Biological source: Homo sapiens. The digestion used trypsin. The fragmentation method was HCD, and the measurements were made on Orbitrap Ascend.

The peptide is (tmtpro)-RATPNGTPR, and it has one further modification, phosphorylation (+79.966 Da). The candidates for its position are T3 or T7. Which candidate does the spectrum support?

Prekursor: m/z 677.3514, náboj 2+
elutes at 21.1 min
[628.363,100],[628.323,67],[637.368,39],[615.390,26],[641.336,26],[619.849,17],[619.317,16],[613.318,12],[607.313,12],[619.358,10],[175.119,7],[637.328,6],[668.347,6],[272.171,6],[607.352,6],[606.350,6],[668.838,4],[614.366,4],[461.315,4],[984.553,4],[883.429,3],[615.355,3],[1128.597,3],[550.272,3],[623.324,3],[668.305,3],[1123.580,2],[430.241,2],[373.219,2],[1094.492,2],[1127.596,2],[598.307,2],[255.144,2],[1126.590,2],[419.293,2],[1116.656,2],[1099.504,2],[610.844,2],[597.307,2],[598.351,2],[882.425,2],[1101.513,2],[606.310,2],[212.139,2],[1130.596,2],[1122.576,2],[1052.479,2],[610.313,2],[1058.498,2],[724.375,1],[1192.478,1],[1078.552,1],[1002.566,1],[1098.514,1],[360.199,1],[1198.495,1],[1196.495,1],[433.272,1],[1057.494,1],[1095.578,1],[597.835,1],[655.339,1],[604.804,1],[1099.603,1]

The location is T3: (tmtpro)-RAT(ph)PNGTPR. Ion(s) y3 at 373.219, y4 at 430.241 and y6 at 641.336: match for T3, no match for T7.

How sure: 99%
Labelled peaks: 175.119: y1; 255.144: y2-NH3; 272.171: y2; 373.219: y3; 430.241: y4; 461.315: b1; 615.390: b3-H3PO4; 623.324: y6-H2O; 628.363: precursor-H3PO4^2+; 641.336: y6; 668.347: precursor-H2O^2+; 668.838: precursor-NH3^2+; 724.375: y7-H3PO4; 984.553: b7-H3PO4